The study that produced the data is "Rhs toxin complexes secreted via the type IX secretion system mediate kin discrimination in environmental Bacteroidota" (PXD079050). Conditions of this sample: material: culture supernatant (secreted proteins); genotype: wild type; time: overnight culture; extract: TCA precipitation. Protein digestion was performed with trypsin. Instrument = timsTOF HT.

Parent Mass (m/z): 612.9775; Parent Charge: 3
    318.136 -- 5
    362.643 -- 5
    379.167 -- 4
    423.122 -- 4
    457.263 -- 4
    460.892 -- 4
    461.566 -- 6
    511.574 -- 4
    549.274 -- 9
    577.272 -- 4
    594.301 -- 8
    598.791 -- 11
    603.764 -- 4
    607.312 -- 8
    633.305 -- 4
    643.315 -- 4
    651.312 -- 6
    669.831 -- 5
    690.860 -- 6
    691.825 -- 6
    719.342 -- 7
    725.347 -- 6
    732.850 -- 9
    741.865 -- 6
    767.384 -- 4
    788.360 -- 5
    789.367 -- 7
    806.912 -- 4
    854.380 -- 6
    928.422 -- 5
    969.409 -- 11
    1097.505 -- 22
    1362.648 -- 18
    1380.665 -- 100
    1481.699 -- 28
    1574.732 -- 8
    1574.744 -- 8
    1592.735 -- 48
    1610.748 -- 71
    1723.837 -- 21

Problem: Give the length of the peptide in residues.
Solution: A total of 16 residues.

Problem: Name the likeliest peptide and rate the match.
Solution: LIETPSVKDEMNGTFR
Match confidence: firm, 99%

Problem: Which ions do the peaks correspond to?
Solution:
594.301: y(5)+
725.347: y(6)+
854.380: y(7)+
969.409: y(8)+
1097.505: y(9)+
598.791: y(10)++
1380.665: y(12)+
1481.699: y(13)+
1610.748: y(14)+
1723.837: y(15)+
457.263: b(4)+
577.272: y(5)-NH3+
633.305: y(11)-H2O++
1362.648: y(12)-H2O+
732.850: y(13)-NH3++
1592.735: y(14)-H2O+
607.312: precursor-NH3+++

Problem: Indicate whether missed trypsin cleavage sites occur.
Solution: Yes: after K8 (1 in all).

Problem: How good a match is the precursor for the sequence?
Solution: Error +1.0 ppm vs. calculated m/z 612.9769.